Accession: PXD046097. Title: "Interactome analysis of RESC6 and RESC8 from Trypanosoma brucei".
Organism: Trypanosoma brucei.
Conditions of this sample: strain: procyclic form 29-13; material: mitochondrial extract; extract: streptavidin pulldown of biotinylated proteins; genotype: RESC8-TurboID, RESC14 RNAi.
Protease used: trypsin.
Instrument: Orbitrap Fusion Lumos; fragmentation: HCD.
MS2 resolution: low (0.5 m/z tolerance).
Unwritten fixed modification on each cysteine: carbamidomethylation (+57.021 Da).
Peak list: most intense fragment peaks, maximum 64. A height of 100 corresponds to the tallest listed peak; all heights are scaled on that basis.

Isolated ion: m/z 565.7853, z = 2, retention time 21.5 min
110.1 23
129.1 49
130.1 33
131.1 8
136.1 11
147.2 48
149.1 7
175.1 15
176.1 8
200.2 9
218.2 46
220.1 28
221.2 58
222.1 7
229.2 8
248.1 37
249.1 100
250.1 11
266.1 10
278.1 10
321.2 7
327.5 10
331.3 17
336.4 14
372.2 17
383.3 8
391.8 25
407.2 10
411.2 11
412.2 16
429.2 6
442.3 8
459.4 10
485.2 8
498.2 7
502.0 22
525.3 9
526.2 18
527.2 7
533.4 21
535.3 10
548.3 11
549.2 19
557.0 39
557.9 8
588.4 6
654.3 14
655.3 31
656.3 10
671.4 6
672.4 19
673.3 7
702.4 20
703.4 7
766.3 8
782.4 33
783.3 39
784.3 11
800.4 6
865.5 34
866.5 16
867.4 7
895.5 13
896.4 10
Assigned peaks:
* 110.1 = imm(H)
* 129.1 = y1-H2O
* 136.1 = imm(Y)
* 147.2 = y1
* 200.2 = y2-H2O
* 218.2 = y2
* 248.1 = b2-H2O
* 249.1 = b2-NH3
* 266.1 = b2
* 331.3 = y3
* 411.2 = b3-H2O
* 412.2 = b3-NH3
* 429.2 = b3
* 442.3 = y4-NH3
* 459.4 = y4
* 502.0 = y8^2+
* 525.3 = b4-H2O
* 526.2 = b4-NH3
* 527.2 = b4-NH3 iso1
* 557.0 = precursor-H2O^2+
* 588.4 = y5
* 654.3 = b5-H2O
* 655.3 = b5-NH3
* 656.3 = b5-NH3 iso1
* 672.4 = b5
* 673.3 = b5 iso1
* 702.4 = y6
* 703.4 = y6 iso1
* 782.4 = b6-H2O
* 783.3 = b6-NH3
* 784.3 = b6-NH3 iso1
* 800.4 = b6
* 865.5 = y7
* 866.5 = y7 iso1
* 895.5 = b7-H2O
Candidate sequences:
- QHYNEQLAK	99%
Modified residues: none | Molecular formula: C49H75N15O16 | Calculated mass: 1129.5516 Da | Bonds covered: 8 of 8 | Order not fixed by the main ion series: none